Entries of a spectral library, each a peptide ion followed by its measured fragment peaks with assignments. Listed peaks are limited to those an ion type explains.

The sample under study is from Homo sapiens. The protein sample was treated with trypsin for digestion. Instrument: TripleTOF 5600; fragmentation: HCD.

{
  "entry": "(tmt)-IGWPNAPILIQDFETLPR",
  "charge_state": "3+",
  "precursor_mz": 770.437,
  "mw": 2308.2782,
  "mz": [1118.590,868.490,840.495,797.454,762.420,586.358,558.363,486.306,400.277,357.177,343.256,315.261,272.172,255.146,230.170,175.119,159.092,158.092,120.081],
  "RelativeIntensity": [7.4,11.7,12.0,14.2,15.3,30.7,11.8,7.7,16.3,6.2,14.8,8.4,11.8,13.3,100.0,25.6,16.2,6.6,33.5],
  "annotation": ["y9","b6","a6","b5","y6","b3","a3","y4","b2","internal IQD","b1","a1","y2","y2-NH3","intact tag","y1","imm W","y1-NH3","imm F"]
}
Match confidence: 0.99

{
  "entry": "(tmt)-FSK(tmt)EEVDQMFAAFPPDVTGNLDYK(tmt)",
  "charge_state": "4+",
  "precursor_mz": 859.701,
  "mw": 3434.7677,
  "mz": [1421.784,1350.709,1293.694,1079.601,1039.557,938.509,921.478,885.959,850.443,776.909,767.446,724.386,711.389,702.387,654.366,647.359,638.352,589.847,540.320,539.341,510.253,475.790,409.209,376.277,312.157,310.141,230.171,213.087,201.124,136.076,120.081],
  "RelativeIntensity": [5.1,4.0,8.8,5.4,8.6,8.7,8.8,26.0,30.0,56.5,11.8,7.9,97.5,5.0,23.9,100.0,3.7,11.5,24.5,50.5,3.7,4.3,10.2,34.3,5.6,35.8,68.7,20.3,4.7,7.1,60.6],
  "annotation": ["b8","y10","b7","b5","y7","y6","b12++","b11++","b10++","b9++","y4","y11++","b8++","b8-H2O++","y3","b7++","b7-H2O++","b6++","b5++","y2","internal PPDVT","b4++","internal PPDV","y1","internal PDV","internal PPD","intact tag","internal PD","internal VT","imm Y","imm F"]
}
Match confidence: 0.99

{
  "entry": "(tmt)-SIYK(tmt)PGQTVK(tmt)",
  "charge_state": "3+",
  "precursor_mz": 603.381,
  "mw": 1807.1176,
  "mz": [950.621,858.534,761.480,667.402,616.879,593.355,576.397,565.360,475.811,475.347,430.289,402.293,384.190,376.278,317.203,289.208,283.141,230.170],
  "RelativeIntensity": [3.4,43.7,5.9,4.3,5.7,11.1,9.3,3.8,8.5,12.6,15.0,7.7,2.9,36.7,20.9,9.1,5.4,100.0],
  "annotation": ["b4","y6","y5","b8++","b7++","b3","y3","a3","b4++","y2","b2","a2","internal PGQT","y1","b1","a1","internal PGQ","intact tag"]
}
Match confidence: 0.99